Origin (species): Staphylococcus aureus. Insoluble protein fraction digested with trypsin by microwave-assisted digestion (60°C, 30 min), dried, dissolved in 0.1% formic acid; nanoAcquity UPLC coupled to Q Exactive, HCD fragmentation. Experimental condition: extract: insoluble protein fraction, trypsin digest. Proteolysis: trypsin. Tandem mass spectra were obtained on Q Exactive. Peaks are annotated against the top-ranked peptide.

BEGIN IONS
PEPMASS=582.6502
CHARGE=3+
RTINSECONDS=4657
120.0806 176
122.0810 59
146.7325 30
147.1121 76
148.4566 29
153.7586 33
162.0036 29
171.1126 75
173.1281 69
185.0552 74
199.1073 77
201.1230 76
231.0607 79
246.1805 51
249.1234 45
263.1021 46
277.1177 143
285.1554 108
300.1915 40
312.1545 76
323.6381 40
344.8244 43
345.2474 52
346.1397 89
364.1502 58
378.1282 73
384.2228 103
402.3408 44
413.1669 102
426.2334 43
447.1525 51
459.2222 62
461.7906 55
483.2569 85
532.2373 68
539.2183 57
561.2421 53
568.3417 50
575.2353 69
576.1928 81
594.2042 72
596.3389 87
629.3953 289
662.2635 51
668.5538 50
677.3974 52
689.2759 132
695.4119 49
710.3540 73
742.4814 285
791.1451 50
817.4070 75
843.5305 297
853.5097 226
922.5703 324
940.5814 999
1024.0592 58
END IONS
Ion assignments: 147.1121 -> y1, 246.1805 -> y2, 345.2474 -> y3, 173.1281 -> y3^2+, 629.3953 -> y6, 742.4814 -> y7, 843.5305 -> y8, 940.5814 -> y9, 231.0607 -> b2, 378.1282 -> b3, 594.2042 -> b5, 922.5703 -> y9-18, 461.7906 -> y9-18^2+, 576.1928 -> b5-18, 689.2759 -> b6-18, 171.1126 -> internal-GI, 199.1073 -> internal-PT, 201.1230 -> internal-SL, 249.1234 -> internal-FE-28, 263.1021 -> internal-DF, 277.1177 -> internal-FE, 285.1554 -> internal-LNG, 300.1915 -> internal-SLV, 346.1397 -> internal-FES-18, 364.1502 -> internal-FES, 384.2228 -> internal-NGIV, 426.2334 -> internal-PTLN, 483.2569 -> internal-PTLNG, 596.3389 -> internal-PTLNGI, 120.0806 -> F immonium
Shortlist:
1. DDFESLVPTLNGIVVK | very strong, 99%
Calculated mass: 1744.9247 Da
Error: +2.3 ppm
Matched intensity: 72%
Bond coverage: 10 of 15
Source protein: Carbamoyl phosphate synthase small chain (carA, P63729)
Protein positions: 68-83
Taxon: Staphylococcus aureus
Precursor neutral mass: 1744.929 Da
Order taken from the database: E4-S5, L6-V7, N11-I13